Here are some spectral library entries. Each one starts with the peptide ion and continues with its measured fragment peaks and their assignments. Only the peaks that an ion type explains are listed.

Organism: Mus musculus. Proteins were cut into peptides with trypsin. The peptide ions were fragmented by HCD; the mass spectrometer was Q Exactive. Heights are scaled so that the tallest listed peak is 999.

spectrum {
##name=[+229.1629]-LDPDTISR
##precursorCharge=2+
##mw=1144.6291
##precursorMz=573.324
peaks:
> 112.087;70 = immonium R-NH3
> 158.093;125 = y1-NH3
> 175.119;403 = y1
> 187.144;80 = internal TI-CO
> 213.087;52 = internal DP
> 215.139;42 = internal TI
> 230.170;573 = whole tag
> 245.125;146 = y2-NH3
> 262.151;44 = y2
> 296.124;58 = internal PDT-H2O
> 314.135;104 = internal PDT
> 315.260;131 = a1
> 343.254;232 = b1
> 458.282;999 = b2
> 476.283;685 = y4
> 670.360;341 = b4
> 688.363;733 = y6
> 753.400;85 = b5-H2O
> 771.408;107 = b5
}
How sure: 99%

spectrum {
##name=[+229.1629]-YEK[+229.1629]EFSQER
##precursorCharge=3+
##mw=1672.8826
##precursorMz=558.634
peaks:
> 101.072;44 = immonium Q
> 102.056;129 = immonium E
> 112.087;115 = immonium R-NH3
> 120.081;163 = immonium F
> 158.093;174 = y1-NH3
> 175.119;602 = y1
> 230.170;999 = whole tag
> 393.234;102 = b1
> 504.792;235 = b4++
> 578.326;92 = b5++
> 666.322;86 = y5
}
How sure: 98%

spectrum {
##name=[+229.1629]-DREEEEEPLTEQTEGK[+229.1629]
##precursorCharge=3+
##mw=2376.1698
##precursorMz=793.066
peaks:
> 102.055;119 = immonium E
> 183.150;120 = internal PL-CO
> 211.144;163 = internal PL
> 230.170;739 = whole tag
> 231.098;109 = internal TE
> 345.197;180 = b1
> 376.275;397 = y1
> 380.196;158 = b4++
> 433.298;999 = y2
> 444.717;233 = b5++
> 509.238;232 = b6++
> 544.330;152 = y3-H2O
> 562.337;421 = y3
> 573.760;418 = b7++
> 622.286;823 = b8++
> 663.388;490 = y4
> 678.827;271 = b9++
> 720.346;215 = b10-H2O++
> 729.351;63 = b10++
> 773.435;113 = y5-H2O
> 774.420;216 = y5-NH3
> 920.491;121 = y6
> 1017.468;184 = b6
> 1021.538;123 = y7
> 1146.512;174 = b7
}
How sure: 99%

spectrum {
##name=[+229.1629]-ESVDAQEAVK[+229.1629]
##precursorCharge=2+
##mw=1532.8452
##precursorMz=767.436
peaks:
> 230.170;999 = whole tag
> 331.218;107 = a1
> 359.213;146 = b1
> 376.276;284 = y1
> 446.245;133 = b2
> 475.342;86 = y2
> 546.381;103 = y3
> 660.340;285 = b4
> 874.518;96 = y6
> 988.477;74 = b7
}
How sure: 90%

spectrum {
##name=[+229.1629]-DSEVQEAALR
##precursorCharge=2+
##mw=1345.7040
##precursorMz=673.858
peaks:
> 102.056;105 = immonium E
> 112.087;115 = immonium R-NH3
> 158.093;313 = y1-NH3
> 175.119;999 = y1
> 230.170;526 = whole tag
> 258.109;141 = internal QE
> 271.177;161 = y2-NH3
> 342.214;97 = y3-NH3
> 345.197;358 = b1
> 430.278;419 = y4
> 533.277;94 = a3
> 561.273;613 = b3
> 660.341;499 = b4
> 786.447;143 = y7
> 788.398;254 = b5
> 917.442;317 = b6
> 988.478;264 = b7
> 1002.522;333 = y9
> 1059.519;168 = b8
}
How sure: 99%